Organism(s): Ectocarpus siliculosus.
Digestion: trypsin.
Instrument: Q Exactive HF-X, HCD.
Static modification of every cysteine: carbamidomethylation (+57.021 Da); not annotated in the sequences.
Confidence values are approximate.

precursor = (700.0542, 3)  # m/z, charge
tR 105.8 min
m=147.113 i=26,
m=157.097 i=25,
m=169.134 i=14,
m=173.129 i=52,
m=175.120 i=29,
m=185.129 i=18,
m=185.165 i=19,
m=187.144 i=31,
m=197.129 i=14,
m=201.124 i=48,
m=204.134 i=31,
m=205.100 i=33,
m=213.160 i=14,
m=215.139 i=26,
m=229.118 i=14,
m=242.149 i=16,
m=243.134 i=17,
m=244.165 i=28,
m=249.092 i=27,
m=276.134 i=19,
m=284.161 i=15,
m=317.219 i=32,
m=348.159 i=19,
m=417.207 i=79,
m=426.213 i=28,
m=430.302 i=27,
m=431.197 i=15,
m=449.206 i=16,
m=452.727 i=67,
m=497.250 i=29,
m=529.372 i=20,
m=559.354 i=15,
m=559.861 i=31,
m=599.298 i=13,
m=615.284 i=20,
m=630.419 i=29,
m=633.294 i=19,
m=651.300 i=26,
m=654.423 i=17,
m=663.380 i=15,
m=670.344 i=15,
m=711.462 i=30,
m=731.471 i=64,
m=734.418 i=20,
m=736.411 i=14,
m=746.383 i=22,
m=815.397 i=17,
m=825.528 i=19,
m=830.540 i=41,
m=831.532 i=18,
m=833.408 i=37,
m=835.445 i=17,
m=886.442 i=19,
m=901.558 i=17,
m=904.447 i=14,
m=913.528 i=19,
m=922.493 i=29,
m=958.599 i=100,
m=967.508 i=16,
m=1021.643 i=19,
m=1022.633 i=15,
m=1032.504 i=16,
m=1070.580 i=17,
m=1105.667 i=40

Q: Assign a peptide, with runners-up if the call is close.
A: TM[Oxidation]VTTTISAAFGAVTTVLLGK, probability 0.99

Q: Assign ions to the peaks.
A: 958.599 -> y10; 731.471 -> y7; 830.540 -> y8; 1105.667 -> y11; 833.408 -> b8-H2O; 317.219 -> y3; 204.134 -> y2; 630.419 -> y6; 430.302 -> y4; 249.092 -> b2; 147.113 -> y1; 651.300 -> b6; 746.383 -> b7-H2O; 529.372 -> y5; 276.134 -> AFG internal; 633.294 -> b6-H2O; 348.159 -> b3; 901.558 -> y9; 449.206 -> b4; 284.161 -> b3-CH4SO; 431.197 -> b4-H2O; 904.447 -> b9-H2O

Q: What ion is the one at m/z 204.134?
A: The ion observed at m/z 204.134 is y2. It represents the last 2 residues (GK), charge 1+.

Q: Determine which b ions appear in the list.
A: b2, b3, b4 and b6.

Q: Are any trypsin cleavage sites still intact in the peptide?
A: It has none.

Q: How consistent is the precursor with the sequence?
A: The calculated m/z is 700.0537, so the error is +0.8 ppm.